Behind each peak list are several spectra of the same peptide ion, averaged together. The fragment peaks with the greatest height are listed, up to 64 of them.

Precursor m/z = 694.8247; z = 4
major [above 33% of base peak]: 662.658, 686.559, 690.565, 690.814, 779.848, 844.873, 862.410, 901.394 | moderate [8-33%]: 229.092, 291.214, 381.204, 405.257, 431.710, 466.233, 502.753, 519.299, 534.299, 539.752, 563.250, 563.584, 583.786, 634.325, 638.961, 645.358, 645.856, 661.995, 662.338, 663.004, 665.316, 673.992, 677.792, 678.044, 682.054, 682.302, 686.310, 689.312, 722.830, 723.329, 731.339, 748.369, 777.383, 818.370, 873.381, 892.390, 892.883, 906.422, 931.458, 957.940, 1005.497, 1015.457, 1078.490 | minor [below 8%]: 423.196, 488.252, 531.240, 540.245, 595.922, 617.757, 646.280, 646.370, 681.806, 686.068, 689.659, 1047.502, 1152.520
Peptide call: [+144.1021]-DK[+144.1021]NDNQYYDNENINNDNNK[+144.1021] (confident)
Modified residues: an iTRAQ 4-plex tag on the N-terminus, an iTRAQ 4-plex tag on K2 and an iTRAQ 4-plex tag on K19 | Monoisotopic mass: 2775.2698 Da | Bond coverage: 13 of 18 | Stretches of unproven order: D1-N3, N5-Y7, E11-N12
What each peak is:
| m/z | ion |
|---|---|
| 229.092 | internal NN |
| 291.214 | y1 |
| 381.204 | b4 2+ |
| 405.257 | y2 |
| 423.196 | y6-NH3 2+ |
| 431.710 | y6 2+ |
| 488.252 | y7 2+ |
| 519.299 | y3 |
| 583.786 | b7 2+ |
| 634.325 | y4 |
| 646.370 | b3 |
| 665.316 | b8 2+ |
| 690.565 | precursor-NH3 4+ |
| 690.814 | precursor-NH3 4+ M+1 |
| 722.830 | b9 2+ |
| 723.329 | b9 2+ M+1 |
| 731.339 | y5-NH3 |
| 748.369 | y5 |
| 779.848 | b10 2+ |
| 862.410 | y6 |
| 892.390 | b12-H2O 2+ |
| 892.883 | b12-NH3 2+ |
| 901.394 | b12 2+ |
| 957.940 | b13 2+ |

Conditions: Source species: Plasmodium falciparum. For these spectra the fragmentation method was HCD.